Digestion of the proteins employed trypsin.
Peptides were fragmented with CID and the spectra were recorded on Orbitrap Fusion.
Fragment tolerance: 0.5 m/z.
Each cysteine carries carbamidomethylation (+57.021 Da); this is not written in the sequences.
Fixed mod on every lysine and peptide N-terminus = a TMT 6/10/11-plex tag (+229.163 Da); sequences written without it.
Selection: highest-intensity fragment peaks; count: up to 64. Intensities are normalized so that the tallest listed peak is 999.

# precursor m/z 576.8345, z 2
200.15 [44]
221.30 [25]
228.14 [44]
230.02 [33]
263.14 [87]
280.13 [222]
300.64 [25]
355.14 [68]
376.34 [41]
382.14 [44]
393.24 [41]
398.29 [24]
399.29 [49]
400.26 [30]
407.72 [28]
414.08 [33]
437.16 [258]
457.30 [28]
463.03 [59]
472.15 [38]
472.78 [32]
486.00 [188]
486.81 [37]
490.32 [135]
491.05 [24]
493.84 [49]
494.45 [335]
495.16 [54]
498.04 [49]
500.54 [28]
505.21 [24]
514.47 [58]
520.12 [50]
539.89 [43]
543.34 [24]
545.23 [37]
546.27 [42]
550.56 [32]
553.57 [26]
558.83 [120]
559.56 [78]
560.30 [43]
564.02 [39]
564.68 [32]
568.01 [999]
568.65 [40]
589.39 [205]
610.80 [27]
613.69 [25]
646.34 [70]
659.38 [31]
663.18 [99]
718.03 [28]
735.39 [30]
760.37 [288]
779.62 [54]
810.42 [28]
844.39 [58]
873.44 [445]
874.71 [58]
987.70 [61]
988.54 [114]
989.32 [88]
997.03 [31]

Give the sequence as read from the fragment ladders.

The precursor's neutral mass is 1151.654 Da, given m/z 576.8345 and charge 2+.

y series, read from the C-terminus, beginning at water plus a proton (19.018):
y2 280.13: +261.11 = a mass that would fit C(+57.02) + T, or F + N, or M(+15.99) + N
y3 393.24: +113.11 = L/I
y(n) 663.18: +269.94 = a mass that would fit N + R
y(n) 810.42: +147.24 = F
Last y ion to whole peptide (MH+): 342.24 = L/I with the terminal +229.16

Here is the b series, read from the N-terminus and starting from a proton (1.007):
b2 490.32: +489.31 = a mass that would fit E + M, or F + L/I, or L/I + M(+15.99), or P + Y, after taking off the terminal +229.16
b3 589.39: +99.07 = V
b4 646.34: +56.95 = G
b5 760.37: +114.03 = N
b6 873.44: +113.07 = L/I
b7 987.70: +114.26 = N
Subtract the last b ion from the whole peptide (MH+, less water): 146.95 = F

It matches LFVGNLNF, which is 1151.654 Da by calculation. Note that the steps do not separate L from I.

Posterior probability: 0.99
Assigned peaks:
| m/z | ion |
|---|---|
| 263.14 | y2-NH3 |
| 280.13 | y2 |
| 393.24 | y3 |
| 490.32 | b2 |
| 546.27 | y5-H2O |
| 568.01 | p-H2O 2+ |
| 589.39 | b3 |
| 646.34 | b4 |
| 663.18 | y6 |
| 760.37 | b5 |
| 810.42 | y7 |
| 873.44 | b6 |
| 987.70 | b7 |